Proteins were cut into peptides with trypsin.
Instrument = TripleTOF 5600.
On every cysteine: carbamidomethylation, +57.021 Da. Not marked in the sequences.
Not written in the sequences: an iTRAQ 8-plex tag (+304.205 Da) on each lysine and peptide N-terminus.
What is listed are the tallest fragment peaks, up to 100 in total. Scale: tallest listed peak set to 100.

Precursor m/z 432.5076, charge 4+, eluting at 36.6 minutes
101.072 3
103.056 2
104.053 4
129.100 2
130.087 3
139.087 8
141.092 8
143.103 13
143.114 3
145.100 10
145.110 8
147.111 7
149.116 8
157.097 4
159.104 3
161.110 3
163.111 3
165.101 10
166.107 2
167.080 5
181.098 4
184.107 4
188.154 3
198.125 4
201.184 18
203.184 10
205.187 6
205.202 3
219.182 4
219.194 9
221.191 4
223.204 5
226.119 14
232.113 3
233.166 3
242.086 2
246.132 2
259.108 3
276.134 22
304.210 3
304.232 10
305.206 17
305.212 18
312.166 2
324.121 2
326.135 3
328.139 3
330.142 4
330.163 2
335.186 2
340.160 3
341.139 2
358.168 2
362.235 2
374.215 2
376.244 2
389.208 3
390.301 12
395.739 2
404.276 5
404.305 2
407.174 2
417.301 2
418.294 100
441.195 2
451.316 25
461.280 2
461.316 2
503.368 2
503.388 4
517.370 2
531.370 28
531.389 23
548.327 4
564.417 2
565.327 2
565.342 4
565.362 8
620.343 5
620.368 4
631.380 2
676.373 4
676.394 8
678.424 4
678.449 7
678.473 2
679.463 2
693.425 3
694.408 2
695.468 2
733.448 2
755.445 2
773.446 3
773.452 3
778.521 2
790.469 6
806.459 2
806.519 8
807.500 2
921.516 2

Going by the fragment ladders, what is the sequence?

The uncharged mass of the precursor at m/z 432.5076 (4+) is 1726.001 Da.

Start at 19.018 (water plus a proton) and follow the y series from the C-terminus:
y1 451.316: +432.298 = K(+304.21)
y2 565.362: +114.046 = N
y3 693.425: +128.063 = Q
y4 790.469: +97.044 = P
y5 921.516: +131.047 = M
Taking the last y ion from MH+ leaves 805.49 = a gap, not read here

b ions read from the N-terminal end; the starting point is a proton (1.007):
b1 418.294: +417.287 = L/I with the terminal +304.21
b2 531.389: +113.095 = L/I
b3 678.449: +147.060 = F
b4 806.519: +128.070 = Q

We match the spectrum to LIFQMPQNK, calculated mass 1726.006 Da. The steps do not tell L from I, so the letters chosen there are not shown by the ladders.

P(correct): 0.99
Fragment assignments: imm. Q = 101.072, imm. M = 104.053, whole tag = 305.212, int PQN = 340.160, a1 = 390.301, y4²⁺ = 395.739, int FQM = 407.174, b1 = 418.294, y1 = 451.316, a2 = 503.388, b2 = 531.389, y2-NH3 = 548.327, y2 = 565.362, y3-NH3 = 676.394, b3 = 678.449, y3 = 693.425, y4-NH3 = 773.446, y4 = 790.469, b4 = 806.519, y5 = 921.516